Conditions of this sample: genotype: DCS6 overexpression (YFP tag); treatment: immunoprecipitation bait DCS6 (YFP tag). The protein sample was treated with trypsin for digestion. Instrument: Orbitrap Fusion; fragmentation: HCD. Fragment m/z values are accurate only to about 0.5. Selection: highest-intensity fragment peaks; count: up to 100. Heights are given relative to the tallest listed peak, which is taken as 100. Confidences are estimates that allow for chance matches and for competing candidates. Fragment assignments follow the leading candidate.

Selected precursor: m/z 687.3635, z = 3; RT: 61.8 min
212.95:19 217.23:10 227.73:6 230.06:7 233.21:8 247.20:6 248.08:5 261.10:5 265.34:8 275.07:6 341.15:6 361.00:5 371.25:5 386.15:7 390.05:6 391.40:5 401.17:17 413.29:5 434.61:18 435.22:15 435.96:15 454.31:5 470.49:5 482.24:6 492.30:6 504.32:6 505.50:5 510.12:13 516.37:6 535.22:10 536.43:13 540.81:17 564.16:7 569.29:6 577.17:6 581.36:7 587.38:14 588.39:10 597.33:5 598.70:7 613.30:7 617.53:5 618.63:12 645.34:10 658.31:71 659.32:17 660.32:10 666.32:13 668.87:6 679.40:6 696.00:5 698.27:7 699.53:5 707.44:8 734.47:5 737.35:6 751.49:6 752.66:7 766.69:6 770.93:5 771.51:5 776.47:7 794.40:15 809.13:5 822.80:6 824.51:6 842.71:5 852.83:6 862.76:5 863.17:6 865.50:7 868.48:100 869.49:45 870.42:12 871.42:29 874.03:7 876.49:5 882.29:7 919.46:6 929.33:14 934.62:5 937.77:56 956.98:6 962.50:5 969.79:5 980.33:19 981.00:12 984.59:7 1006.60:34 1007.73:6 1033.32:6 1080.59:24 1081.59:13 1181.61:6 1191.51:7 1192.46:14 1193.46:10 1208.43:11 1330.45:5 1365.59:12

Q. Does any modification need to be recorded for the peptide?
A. No, none.

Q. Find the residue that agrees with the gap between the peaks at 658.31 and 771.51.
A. The gap is 113.20, which matches leucine or isoleucine (L/I), residue mass 113.08.

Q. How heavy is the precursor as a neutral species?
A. That works out to 2059.069 Da: (m/z − 1.00728) × 3.

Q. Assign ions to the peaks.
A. 401.17 -> y3; 434.61 -> y8^2+; 516.37 -> y4; 540.81 -> y10^2+; 569.29 -> y5-H2O; 587.38 -> y5; 645.34 -> b13^2+ or y12-H2O^2+; 658.31 -> y6; 659.32 -> y6 M+1; 737.35 -> b15^2+; 751.49 -> y14^2+; 771.51 -> y7; 865.50 -> y16^2+; 868.48 -> y8; 869.49 -> y8 M+1; 937.77 -> y18^2+; 980.33 -> b10; 1080.59 -> y10; 1081.59 -> y10 M+1; 1192.46 -> b12; 1193.46 -> b12 M+1

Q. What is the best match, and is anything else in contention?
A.
#1 SVSGDLHGVQPDPIAADILR (confidence 99%)